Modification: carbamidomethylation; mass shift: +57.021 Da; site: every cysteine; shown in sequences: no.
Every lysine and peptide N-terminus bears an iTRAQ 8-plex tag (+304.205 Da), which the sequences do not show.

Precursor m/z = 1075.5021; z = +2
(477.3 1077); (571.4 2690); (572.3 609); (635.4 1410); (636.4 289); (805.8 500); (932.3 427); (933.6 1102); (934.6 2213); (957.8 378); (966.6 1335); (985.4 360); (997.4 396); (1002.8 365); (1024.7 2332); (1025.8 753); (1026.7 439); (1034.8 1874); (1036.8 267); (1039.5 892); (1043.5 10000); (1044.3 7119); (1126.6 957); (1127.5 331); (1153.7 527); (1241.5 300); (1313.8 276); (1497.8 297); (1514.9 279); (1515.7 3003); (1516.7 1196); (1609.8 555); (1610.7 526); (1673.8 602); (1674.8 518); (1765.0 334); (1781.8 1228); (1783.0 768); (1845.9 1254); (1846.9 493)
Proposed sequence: GDKDECSDGGM(ox)AQR, probability 90%
PTMs: oxidation on M11
Molecular formula: C70[13C]14H140N26[15N]2O33S2
Calculated mass: 2148.9989 Da
Error: -4.3 ppm
Backbone bonds with an ion: 6 of 13
Order not fixed by the main ion series: G1-D2, S7-D8, G9-R14
Assignments: b2 (477.3), y6 (635.4), y6 M+1 (636.4), y9 (997.4), b4 (1024.7), b4 M+1 (1025.8), y10 (1126.6), y10 M+1 (1127.5), b5 (1153.7), y11 (1241.5), b6 (1313.8), b8-H2O (1497.8), b8 (1515.7), b8 M+1 (1516.7), y12 (1673.8), y12 M+1 (1674.8)

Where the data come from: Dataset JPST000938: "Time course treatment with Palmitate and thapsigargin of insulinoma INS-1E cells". Biological source: Rattus rattus. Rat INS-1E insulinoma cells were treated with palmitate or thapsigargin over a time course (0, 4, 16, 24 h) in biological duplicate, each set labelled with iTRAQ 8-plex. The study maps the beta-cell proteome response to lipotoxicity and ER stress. Sample details: material: INS-1E insulinoma cells; strain: INS-1E. The proteins had been digested by trypsin. Instrument: LTQ Orbitrap Velos, CID. MS2 resolution: low (0.5 m/z tolerance).